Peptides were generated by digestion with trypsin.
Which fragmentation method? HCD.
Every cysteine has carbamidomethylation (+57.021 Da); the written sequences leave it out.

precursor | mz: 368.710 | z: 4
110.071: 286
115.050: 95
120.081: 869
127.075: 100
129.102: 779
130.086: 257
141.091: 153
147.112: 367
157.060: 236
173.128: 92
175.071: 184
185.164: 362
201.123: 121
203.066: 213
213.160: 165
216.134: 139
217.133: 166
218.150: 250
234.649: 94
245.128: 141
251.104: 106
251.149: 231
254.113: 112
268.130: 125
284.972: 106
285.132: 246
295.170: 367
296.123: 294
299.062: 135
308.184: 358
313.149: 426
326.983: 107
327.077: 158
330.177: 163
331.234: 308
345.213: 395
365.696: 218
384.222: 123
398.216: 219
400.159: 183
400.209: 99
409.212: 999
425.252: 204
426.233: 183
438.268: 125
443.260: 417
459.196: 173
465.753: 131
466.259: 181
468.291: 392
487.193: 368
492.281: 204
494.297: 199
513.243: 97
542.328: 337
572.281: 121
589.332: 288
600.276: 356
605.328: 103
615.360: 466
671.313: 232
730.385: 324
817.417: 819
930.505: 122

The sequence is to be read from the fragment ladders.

Precursor m/z 368.710, charge 4+, neutral mass 1470.811 Da.

For the y series, read from the C-terminus and start from water plus a proton (19.018):
y1 147.112: +128.094 = K
y2 218.150: +71.038 = A
y3 331.234: +113.084 = L/I
y4 468.291: +137.057 = H
y5 615.360: +147.069 = F
y6 730.385: +115.025 = D
y7 817.417: +87.032 = S
y8 930.505: +113.088 = L/I
Going from the last y ion to the whole peptide (MH+): 541.31 = a stretch that the mass alone does not identify

The b ions, taken from the N-terminus, build up from a proton (1.007):
b(n) 330.177: +329.170 = a stretch that the mass alone does not identify
b(n) 443.260: +113.083 = L/I
b(n) 542.328: +99.068 = V

Reading, N- to C-terminus: [329.170 Da]LVLSDFHLAK (unresolved stretches are given as masses). Any L could be I.

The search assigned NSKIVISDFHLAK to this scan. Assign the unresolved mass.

NSK accounts for the 329.170 gap (calc. 329.170).
The whole peptide comes to 1470.819 Da, against 1470.811 measured.

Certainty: almost certain, 99%
Identified fragments: 110.071 [immonium H]; 120.081 [immonium F]; 129.102 [y1-18]; 130.086 [y1-17]; 147.112 [y1]; 175.071 [internal SD-28]; 185.164 [internal IV-28]; 201.123 [y2-17]; 203.066 [internal SD]; 213.160 [internal IV]; 216.134 [internal SK]; 218.150 [y2]; 234.649 [y4(2+)]; 251.149 [internal HL]; 285.132 [internal FH]; 308.184 [y5(2+)]; 313.149 [b3-17]; 330.177 [b3]; 331.234 [y3]; 365.696 [y6(2+)]; 398.216 [internal FHL]; 400.159 [internal DFH]; 400.209 [y7-18(2+)]; 409.212 [y7(2+)]; 425.252 [b4-18]; 426.233 [b4-17]; 443.260 [b4]; 465.753 [y8(2+)]; 468.291 [y4]; 487.193 [internal SDFH]; 513.243 [internal DFHL]; 542.328 [b5]; 615.360 [y5]; 730.385 [y6]; 817.417 [y7]; 930.505 [y8]